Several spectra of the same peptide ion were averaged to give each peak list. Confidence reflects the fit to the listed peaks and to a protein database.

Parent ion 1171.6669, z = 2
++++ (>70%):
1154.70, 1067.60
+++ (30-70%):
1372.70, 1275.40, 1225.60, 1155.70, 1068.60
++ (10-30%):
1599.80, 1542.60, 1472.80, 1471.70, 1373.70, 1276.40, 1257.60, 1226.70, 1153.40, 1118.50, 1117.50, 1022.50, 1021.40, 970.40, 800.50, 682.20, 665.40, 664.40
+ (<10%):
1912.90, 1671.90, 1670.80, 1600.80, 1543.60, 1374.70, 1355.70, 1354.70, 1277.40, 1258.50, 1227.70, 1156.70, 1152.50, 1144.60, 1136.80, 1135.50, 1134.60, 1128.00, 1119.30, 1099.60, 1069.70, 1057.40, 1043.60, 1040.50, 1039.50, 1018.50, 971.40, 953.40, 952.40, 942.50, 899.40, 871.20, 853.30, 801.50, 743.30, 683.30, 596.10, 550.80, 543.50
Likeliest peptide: GMLTGVIAGAVFASPAVGSILAAIR 0.99
Modifications: none | Calculated monoisotopic mass: 2341.3192 Da | Backbone bonds with an ion: 10 of 24 | From protein: Triokinase/FMN cyclase (Tkfc, Q4KLZ6) | Position in protein: 70-94 | Taxon: Rattus norvegicus | Order not shown by the fragments: G1-L3, T4-I7, A8-A10, P15-A16, V17-I20, A22-R25
Peak identities:
* 543.50 = y5
* 899.40 = y9
* 1067.60 = y11
* 1154.70 = y12
* 1225.60 = y13
* 1372.70 = y14
* 1471.70 = y15
* 1670.80 = y18
* 1021.40 = y22++
* 871.20 = b10
* 1117.50 = b12
* 1275.40 = b14
* 1912.90 = b21
* 853.30 = b10-H2O
* 1099.60 = b12-H2O
* 1257.60 = b14-H2O
* 942.50 = a11
* 952.40 = b11-H2O or y10-H2O
* 970.40 = b11 or y10
* 1542.60 = b17 or y16
* 1599.80 = y17 or b18
* 1068.60 = y11 M+1
* 1118.50 = b12 M+1
* 1155.70 = y12 M+1
* 1226.70 = y13 M+1
* 1258.50 = b14-H2O M+1
* 1276.40 = b14 M+1
* 1373.70 = y14 M+1
* 1472.80 = y15 M+1
* 1671.90 = y18 M+1

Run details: The biological source of the sample is Rattus norvegicus. The experiment used CID for fragmentation. Expect fragment mass errors of up to 0.5 m/z.